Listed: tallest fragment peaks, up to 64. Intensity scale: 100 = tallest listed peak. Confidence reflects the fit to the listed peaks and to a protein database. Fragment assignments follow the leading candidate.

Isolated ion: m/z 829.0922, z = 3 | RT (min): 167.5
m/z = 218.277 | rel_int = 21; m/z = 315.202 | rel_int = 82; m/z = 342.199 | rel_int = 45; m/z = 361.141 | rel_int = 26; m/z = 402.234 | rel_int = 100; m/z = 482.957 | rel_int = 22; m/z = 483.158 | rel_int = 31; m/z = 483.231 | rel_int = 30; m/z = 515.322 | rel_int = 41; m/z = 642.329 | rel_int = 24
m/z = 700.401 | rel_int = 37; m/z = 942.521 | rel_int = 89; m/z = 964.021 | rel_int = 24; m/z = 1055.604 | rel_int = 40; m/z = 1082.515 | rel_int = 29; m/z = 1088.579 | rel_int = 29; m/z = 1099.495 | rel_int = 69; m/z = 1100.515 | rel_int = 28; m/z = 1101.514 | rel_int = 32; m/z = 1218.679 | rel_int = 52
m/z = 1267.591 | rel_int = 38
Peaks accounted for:
- 315.202: y3
- 402.234: y4
- 515.322: y5
- 700.401: y7
- 942.521: y9
- 1055.604: y10
- 1218.679: y11
- 342.199: b3
- 1099.495: b9
- 1267.591: b11
Suggested sequence: IDIINWDDNPAYLIENALSPAK
ID confidence: 90%
Mods: none
Formula: C113H173N27O36
Monoisotopic mass: 2484.2537 Da
Backbone bonds with an ion: 9 of 21
Precursor neutral mass: 2484.255 Da
Residues the ladder does not order: I1-I3, I4-N9, P10-A11, I14-E15, N16-A17, P20-K22

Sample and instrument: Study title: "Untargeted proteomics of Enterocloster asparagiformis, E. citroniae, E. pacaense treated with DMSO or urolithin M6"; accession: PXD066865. Sample details: material: cell lysate; treatment: vehicle (DMSO); time: 4 h. Proteins were subjected to digestion with trypsin. Instrument = Orbitrap Fusion.